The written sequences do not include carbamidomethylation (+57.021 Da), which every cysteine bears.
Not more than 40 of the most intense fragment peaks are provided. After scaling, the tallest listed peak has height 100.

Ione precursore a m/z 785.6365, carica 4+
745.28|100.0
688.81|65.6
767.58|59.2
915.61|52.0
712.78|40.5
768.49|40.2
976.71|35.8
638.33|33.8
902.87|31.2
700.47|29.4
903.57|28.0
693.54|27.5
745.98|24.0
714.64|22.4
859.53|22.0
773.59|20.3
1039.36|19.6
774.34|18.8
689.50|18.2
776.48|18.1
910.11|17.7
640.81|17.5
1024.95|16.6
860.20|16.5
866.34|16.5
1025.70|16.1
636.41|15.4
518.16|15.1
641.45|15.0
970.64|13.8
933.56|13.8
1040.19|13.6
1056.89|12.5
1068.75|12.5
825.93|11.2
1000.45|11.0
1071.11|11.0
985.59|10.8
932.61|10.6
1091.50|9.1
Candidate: VLEAMGVDYIDESEVLTPADEEYHLR[Label:13C(6)15N(4)]K[Label:13C(6)15N(2)]
Confidence: 0.90
Chemical formula: C125[13C]12H213N27[15N]6O48S | Mass error: -0.5 ppm | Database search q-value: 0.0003 | Taxon: Staphylococcus aureus
Marked peaks: y10(2+) at 638.33 | y11(2+) at 688.81 | y14(2+) at 859.53 | y15(2+) at 902.87 | y17(2+) at 1024.95 | y22(3+) at 866.34 | y23(3+) at 910.11 | y25(3+) at 976.71 | b7 at 700.47 | b10 at 1091.50 | b14(2+) at 776.48 | b15(2+) at 825.93 | b14-18(2+) at 767.58

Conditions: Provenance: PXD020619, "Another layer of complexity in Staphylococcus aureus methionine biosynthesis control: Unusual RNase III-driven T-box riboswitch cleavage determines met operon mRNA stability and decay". Sample origin: Staphylococcus aureus subsp. aureus str. Newman. The sample: strain: Newman; material: cells; medium: chemically defined medium without methionine; treatment: methionine addition after methionine deprivation; dose: 10 mM methionine. Proteins were digested with trypsin. Fragment m/z values are accurate only to about 0.5.